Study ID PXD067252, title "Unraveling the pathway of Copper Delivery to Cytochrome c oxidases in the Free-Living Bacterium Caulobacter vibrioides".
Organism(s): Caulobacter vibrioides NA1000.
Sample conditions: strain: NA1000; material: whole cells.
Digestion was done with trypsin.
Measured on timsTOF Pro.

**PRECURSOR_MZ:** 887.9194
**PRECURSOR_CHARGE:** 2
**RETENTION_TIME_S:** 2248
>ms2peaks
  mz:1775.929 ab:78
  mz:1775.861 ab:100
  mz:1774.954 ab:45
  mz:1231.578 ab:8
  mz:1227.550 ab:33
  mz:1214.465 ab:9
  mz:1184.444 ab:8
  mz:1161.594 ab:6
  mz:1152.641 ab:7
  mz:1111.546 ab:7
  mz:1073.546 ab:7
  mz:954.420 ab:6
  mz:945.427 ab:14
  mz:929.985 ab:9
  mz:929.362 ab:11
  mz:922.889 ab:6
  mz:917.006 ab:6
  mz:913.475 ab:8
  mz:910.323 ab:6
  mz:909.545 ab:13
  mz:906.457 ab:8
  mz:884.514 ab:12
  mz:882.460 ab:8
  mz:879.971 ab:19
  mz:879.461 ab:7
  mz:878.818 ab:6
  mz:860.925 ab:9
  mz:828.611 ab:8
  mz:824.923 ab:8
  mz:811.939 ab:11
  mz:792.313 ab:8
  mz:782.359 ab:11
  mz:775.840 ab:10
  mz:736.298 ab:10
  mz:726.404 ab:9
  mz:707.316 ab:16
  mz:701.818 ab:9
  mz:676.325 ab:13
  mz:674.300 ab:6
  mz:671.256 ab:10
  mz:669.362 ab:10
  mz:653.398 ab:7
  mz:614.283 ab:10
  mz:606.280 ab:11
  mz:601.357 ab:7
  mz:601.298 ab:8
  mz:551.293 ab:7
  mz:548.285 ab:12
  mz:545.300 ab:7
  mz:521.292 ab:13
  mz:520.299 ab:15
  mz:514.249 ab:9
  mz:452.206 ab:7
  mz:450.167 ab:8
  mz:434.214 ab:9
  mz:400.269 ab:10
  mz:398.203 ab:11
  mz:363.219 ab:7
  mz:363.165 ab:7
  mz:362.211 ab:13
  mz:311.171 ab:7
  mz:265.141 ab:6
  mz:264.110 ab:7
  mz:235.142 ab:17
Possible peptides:
  YVVWPGQAC[Carbamidomethyl]SYM[Oxidation]IGK (0.60)
Assigned peaks: a2 (235.142), b3 (362.211), b4 (548.285), y11 2+ (614.283), y12 2+ (707.316), y8 (945.427), y11 (1227.550)